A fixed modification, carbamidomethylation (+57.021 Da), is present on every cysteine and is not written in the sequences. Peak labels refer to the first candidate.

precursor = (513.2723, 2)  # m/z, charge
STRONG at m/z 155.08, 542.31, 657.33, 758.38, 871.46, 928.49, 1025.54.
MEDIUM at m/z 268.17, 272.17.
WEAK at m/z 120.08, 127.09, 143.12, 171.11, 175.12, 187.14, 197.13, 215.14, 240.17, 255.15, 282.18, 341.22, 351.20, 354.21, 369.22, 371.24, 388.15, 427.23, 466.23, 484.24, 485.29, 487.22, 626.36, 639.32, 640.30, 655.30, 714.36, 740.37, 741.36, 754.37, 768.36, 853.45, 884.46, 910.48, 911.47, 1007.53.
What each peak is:
175.12,y1
272.17,y2
371.24,y3
485.29,y4
542.31,y5
657.33,y6
758.38,y7
871.46,y8
928.49,y9
155.08,b2
268.17,b3
369.22,b4
484.24,b5
655.30,b7
754.37,b8
255.15,y2-NH3
354.21,y3-NH3
640.30,y6-NH3
740.37,y7-H2O
853.45,y8-H2O
427.23,y8-H2O++
910.48,y9-H2O
351.20,b4-H2O
466.23,b5-H2O
127.09,a2
240.17,a3
341.22,a4
1025.54,prec
143.12,int. GL-CO
171.11,int. GL
187.14,int. LT-CO
197.13,int. VP
215.14,int. LT
388.15,int. TDGN
Sequence: PGLTDGNVPR
Assignment confidence: 99%
Not ruled out: none in contention
Modified residues: none | Monoisotopic mass: 1024.5302 Da | Matched intensity: 95% | Peptide ends: one end was not made by the enzyme

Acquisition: The study's record names Spodoptera frugiperda and Trichoplusia ni. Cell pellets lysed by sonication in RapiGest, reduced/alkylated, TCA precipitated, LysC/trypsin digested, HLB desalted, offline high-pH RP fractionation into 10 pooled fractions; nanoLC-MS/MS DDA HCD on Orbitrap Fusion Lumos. Sample conditions: strain: High Five; material: cells; extract: tryptic peptides, high pH reversed-phase prefractionated; method: MaxQuant Andromeda peak list, HCD FTMS. Enzymatic digestion was performed using trypsin. Fragment m/z values are singly charged equivalents where a charge could be assigned, and as recorded otherwise.